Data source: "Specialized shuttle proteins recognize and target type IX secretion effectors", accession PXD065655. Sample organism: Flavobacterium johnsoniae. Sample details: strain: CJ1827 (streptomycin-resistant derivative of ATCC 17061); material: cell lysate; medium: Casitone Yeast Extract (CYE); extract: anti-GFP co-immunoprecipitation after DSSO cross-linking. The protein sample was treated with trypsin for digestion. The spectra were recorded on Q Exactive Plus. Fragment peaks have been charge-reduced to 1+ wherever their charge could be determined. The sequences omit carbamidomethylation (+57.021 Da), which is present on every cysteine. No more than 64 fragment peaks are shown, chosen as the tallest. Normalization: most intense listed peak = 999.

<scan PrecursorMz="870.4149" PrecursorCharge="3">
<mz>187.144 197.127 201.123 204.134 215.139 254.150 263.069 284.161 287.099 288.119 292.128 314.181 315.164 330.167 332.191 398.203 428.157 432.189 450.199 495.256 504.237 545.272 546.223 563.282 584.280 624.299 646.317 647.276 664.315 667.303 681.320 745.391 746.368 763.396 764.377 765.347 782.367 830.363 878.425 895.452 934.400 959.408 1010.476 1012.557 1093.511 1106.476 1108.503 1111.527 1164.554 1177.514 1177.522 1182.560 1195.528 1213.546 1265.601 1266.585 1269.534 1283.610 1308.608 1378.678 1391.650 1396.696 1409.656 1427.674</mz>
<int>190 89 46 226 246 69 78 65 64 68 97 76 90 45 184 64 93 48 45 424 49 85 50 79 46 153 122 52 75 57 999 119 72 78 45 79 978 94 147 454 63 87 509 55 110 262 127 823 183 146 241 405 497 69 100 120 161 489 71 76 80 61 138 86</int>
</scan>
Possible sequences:
1) LTGGSFTVDM(ox)TSLTATDLTGEYQGK [0.99]
Monoisotopic mass: 2608.2214 Da
Matched intensity: 82%
Bonds covered: 16 of 24
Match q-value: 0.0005
From protein: Polyisoprenoid-binding protein YceI (SAMN05444388_102461, A0A1M5JBP9)
Location: 63-87
Measured neutral mass: 2608.223 Da
Residues the ladder does not order: L1-T2, G3-F6, T7-V8, M10-S12, G24-K25
Annotation: 187.144 is a2, 197.127 is b2-H2O, 201.123 is internal TV, 204.134 is y2, 215.139 is b2, 254.150 is b3-H2O, 263.069 is internal DM(ox), 288.119 is internal ATD, 292.128 is internal YQ, 314.181 is y3-H2O, 315.164 is y3-NH3, 330.167 is internal TDL, 332.191 is y3, 398.203 is b5-H2O, 495.256 is y4, 545.272 is b6-H2O, 563.282 is b6, 624.299 is y5, 646.317 is b7-H2O, 681.320 is y6, 745.391 is b8-H2O, 763.396 is b8, 765.347 is y7-NH3, 782.367 is y7, 878.425 is b9, 895.452 is y8, 1010.476 is y9, 1093.511 is y10-H2O, 1108.503 is b11-H2O, 1111.527 is y10, 1164.554 is y11-H2O, 1182.560 is y11, 1195.528 is b12-H2O, 1213.546 is b12, 1265.601 is y12-H2O, 1266.585 is y12-NH3, 1283.610 is y12, 1308.608 is b13-H2O, 1378.678 is y13-H2O, 1396.696 is y13, 1409.656 is b14-H2O, 1427.674 is b14